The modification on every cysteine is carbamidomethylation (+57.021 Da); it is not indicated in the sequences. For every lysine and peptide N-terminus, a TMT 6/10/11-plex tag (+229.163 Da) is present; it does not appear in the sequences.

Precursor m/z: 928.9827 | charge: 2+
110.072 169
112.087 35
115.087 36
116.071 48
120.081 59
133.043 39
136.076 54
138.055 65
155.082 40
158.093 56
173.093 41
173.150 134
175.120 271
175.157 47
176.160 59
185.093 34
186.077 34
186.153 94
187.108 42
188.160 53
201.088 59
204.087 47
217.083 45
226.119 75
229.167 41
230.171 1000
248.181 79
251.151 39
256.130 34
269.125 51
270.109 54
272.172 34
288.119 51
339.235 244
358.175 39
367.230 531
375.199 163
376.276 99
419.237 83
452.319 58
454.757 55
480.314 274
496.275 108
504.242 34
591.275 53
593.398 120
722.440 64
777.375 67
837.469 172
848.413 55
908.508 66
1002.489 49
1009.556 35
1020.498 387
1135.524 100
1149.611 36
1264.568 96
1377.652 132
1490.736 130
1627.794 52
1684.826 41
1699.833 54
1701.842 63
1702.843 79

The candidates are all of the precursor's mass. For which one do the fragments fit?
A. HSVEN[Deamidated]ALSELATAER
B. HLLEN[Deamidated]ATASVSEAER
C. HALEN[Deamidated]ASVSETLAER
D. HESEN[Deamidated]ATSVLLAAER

B, sequence HLLEN[Deamidated]ATASVSEAER. Matched b and y fragment ions: 5 for A, 18 for B, 6 for C and 6 for D.

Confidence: very high
Explained peaks: {"whole tag": 230.171, "b(1)": 367.230, "y(10)": 1020.498, "b(2)": 480.314, "y(1)": 175.120, "a(1)": 339.235, "b(5)": 837.469, "imm. H": 110.072, "y(3)": 375.199, "y(13)": 1377.652, "y(14)": 1490.736, "b(3)": 593.398, "b(7)-H2O++": 496.275, "y(11)": 1135.524, "y(12)": 1264.568, "y(7)": 777.375, "b(6)": 908.508, "b(4)": 722.440, "internal EA": 201.088, "a(2)": 452.319, "y(1)-NH3": 158.093, "y(8)": 848.413, "internal N[Deamidated]AT-H2O": 270.109, "y(5)": 591.275, "internal N[Deamidated]AT": 288.119, "y(10)-H2O": 1002.489, "internal SE": 217.083, "internal SV": 187.108, "internal AT": 173.093, "internal AT-H2O": 155.082, "y(3)-NH3": 358.175, "b(9)-H2O": 1149.611, "b(7)": 1009.556, "imm. R-NH3": 112.087, "y(4)": 504.242}